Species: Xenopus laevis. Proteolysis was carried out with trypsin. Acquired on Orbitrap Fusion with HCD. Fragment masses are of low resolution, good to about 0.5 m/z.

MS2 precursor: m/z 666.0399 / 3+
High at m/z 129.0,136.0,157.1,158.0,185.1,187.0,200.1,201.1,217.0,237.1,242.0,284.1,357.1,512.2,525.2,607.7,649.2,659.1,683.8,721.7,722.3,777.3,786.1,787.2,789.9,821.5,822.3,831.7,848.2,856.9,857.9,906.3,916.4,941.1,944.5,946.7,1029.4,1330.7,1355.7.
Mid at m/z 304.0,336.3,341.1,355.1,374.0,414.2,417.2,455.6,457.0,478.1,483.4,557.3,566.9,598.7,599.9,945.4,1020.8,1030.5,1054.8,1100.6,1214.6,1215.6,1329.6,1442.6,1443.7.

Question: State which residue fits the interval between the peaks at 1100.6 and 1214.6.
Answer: The separation is 114.0, consistent with asparagine (N) at residue mass 114.0.

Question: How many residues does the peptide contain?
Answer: Number of residues: 18.

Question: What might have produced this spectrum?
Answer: ALVAAQLDNAIEKELLER
Posterior probability: 99%

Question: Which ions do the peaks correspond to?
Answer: 157.1 = a2+ or y1-H2O+ | 185.1 = b2+ | 284.1 = b3+ | 304.0 = y2+ | 355.1 = b4+ | 417.2 = y3+ | 512.2 = y4-H2O+ | 598.7 = y10-H2O++ or y16-H2O+++ | 607.7 = y10++ | 659.1 = y5+ | 722.3 = y12++ | 786.1 = y13++ | 821.5 = y14++ | 856.9 = y15++ | 906.3 = y16++ | 916.4 = y7+ | 1029.4 = y8+ | 1030.5 = y8+ isotope | 1100.6 = y9+ | 1214.6 = y10+ | 1329.6 = y11+ | 1442.6 = y12+

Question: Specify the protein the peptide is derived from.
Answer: Protein MAK16 homolog A (mak16-a, Q66L33), residues 152 to 169 (not unique: other genes encoding it, 3).

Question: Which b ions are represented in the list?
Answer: b2, b3 and b4.